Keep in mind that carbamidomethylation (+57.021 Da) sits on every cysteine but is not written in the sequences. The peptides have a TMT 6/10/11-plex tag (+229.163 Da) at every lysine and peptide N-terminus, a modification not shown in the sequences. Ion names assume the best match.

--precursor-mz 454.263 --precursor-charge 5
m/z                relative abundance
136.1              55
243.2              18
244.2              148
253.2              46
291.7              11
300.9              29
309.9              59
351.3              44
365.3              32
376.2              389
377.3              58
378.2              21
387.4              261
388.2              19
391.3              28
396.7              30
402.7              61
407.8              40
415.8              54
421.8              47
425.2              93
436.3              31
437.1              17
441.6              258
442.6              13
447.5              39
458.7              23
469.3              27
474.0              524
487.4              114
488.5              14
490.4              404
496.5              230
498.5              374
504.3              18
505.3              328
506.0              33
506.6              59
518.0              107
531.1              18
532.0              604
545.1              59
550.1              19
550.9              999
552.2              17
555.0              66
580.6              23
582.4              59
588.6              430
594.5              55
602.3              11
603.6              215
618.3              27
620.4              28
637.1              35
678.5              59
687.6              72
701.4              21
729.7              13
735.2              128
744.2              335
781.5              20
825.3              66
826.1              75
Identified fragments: 376.2 y1 | 505.3 y2 | 618.3 y3 | 781.5 y4 | 498.5 y6++ | 555.0 y7++ | 603.6 y8++ | 582.4 b3 | 532.0 b7++ | 687.6 b10++ | 744.2 b11++ | 487.4 y2-H2O | 436.3 b2-H2O | 735.2 b11-H2O++ | 136.1 imm(Y) | 377.3 y1 isotope | 488.5 y2-H2O isotope
Proposed peptide: HSQFIGYPITLYLEK
Confidence in the match: 60%
Next best: HSQFLGYPITLYLEK 40%
These differ only by I and L, which have the same mass.
Observed mass: 2266.279 Da

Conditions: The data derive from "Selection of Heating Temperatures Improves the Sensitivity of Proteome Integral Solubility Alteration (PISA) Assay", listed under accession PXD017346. This sample is of Homo sapiens origin. Digestion was done with trypsin. Acquired on Orbitrap Fusion with CID. Fragment tolerance: 0.5 m/z.